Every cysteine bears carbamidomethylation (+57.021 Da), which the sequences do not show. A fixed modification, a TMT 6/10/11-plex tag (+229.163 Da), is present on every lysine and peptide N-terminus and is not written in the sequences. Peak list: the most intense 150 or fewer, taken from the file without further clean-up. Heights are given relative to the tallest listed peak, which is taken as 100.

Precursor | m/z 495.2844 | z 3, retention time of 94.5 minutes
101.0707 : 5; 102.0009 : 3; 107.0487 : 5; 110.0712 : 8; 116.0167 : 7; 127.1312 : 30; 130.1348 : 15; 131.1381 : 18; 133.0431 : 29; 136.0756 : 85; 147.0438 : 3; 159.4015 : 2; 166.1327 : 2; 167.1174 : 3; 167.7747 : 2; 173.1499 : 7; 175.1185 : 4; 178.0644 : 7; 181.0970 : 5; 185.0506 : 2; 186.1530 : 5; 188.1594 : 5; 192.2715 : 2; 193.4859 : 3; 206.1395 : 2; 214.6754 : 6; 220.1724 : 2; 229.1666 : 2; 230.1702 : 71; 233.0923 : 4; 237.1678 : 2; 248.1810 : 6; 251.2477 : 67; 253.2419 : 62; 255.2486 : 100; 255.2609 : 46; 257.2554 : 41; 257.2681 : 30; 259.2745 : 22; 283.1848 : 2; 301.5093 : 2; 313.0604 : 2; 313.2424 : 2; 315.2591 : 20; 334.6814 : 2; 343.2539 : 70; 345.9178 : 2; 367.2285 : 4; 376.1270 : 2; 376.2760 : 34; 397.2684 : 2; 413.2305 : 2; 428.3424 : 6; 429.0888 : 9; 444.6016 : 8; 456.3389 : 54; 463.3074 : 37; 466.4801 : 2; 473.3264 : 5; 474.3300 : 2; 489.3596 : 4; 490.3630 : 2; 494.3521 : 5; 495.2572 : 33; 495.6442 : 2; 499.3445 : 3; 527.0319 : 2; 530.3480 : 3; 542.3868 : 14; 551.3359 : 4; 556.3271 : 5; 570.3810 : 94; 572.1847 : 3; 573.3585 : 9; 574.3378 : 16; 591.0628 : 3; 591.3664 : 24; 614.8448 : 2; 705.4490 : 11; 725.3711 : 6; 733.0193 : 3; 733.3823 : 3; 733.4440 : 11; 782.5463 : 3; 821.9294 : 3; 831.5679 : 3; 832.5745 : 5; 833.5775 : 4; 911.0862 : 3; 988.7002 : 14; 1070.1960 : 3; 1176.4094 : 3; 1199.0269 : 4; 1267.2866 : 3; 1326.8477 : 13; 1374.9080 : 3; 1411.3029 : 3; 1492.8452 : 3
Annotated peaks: 376.2760 y1 +K, 463.3074 y2 +S, 591.3664 y3 +Q, 343.2539 b1 +L, 456.3389 b2 +I, 570.3810 b3 +N, 733.4440 b4 +Y, 573.3585 y3-18, 574.3378 y3-17, 733.3823 y4-18, 315.2591 a1, 428.3424 a2, 542.3868 a3, 705.4490 a4, 376.1270 CQS internal, 101.0707 Q immonium, 133.0431 C(cam) immonium, 136.0756 Y immonium, 230.1702 tag ion, 127.1312 reporter, 130.1348 reporter, 131.1381 reporter
Best hit: LINYCQSK
Chance of being right: 0.99
Formula: C60[13C]8H112N14[15N]2O18S; Calculated monoisotopic mass: 1482.8270 Da; Mass error: +2.9 ppm; Explained intensity: 50%; Bond coverage: 7 of 7; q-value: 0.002; Taxon: Cyprinodon variegatus; Precursor neutral mass: 1482.831 Da; Order not fixed by the main ion series: none

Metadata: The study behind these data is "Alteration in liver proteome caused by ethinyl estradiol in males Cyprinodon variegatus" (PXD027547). This sample is of Cyprinodon variegatus origin. Recorded for this sample: run type: fraction series; material: liver; sex: male; TMT mix: 5 ethinyl estradiol 100 ng/L pools and 5 solvent control (DMSO) pools; time: 7 days exposure. Protein digestion was performed with trypsin. Instrument: LTQ Orbitrap Elite.